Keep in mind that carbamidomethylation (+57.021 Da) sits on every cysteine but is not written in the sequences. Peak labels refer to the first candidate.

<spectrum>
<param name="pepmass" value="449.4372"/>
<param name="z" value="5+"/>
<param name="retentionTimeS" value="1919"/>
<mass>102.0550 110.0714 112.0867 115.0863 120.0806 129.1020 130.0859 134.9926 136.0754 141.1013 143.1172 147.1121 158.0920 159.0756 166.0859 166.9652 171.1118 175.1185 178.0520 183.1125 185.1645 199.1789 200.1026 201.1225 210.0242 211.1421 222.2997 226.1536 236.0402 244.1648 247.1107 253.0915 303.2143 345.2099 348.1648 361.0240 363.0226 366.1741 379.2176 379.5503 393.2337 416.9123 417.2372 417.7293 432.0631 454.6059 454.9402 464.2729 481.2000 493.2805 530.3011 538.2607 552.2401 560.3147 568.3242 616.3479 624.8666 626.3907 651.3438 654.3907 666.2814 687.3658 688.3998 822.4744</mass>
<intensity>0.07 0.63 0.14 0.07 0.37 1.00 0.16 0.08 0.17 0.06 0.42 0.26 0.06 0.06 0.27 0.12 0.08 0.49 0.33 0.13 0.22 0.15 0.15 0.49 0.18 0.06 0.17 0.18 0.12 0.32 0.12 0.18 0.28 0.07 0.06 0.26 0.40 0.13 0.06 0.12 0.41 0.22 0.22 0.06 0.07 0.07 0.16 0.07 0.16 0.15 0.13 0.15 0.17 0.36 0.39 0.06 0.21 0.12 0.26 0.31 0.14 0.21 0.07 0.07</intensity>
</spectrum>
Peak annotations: Imm-E (102.0550) | Imm-H (110.0714) | Imm-R-NH3 (112.0867) | y1-NH3 (158.0920) | y1 (175.1185) | a2 (201.1225) | y2 (303.2143) | b3-H2O (348.1648) | b3 (366.1741) | y9^3+ (379.2176) | y6^2+ (393.2337) | y10^3+ (416.9123) | y11^3+ (454.6059) | int IGRH (464.2729) | b4 (481.2000) | b5 (552.2401) | y4 (560.3147) | y9^2+ (568.3242) | y10-NH3^2+ (616.3479) | y10^2+ (624.8666) | b6 (666.2814) | y5 (688.3998)
Peptide call: DLHDANTDLIGRHPKQEKR
Conf.: 99%
Modifications: none
Elemental formula: C94H155N33O31
Mass error: -3.1 ppm
Explained intensity: 37%
Order not fixed by the main ion series: D1-H3, T7-D8, G11-H13, Q16-E17

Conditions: Derived from Homo sapiens. The sample: material: colon tissue; method: LC-MS/MS, Q Exactive HF. Peptides were generated by digestion with trypsin. Fragmented by HCD.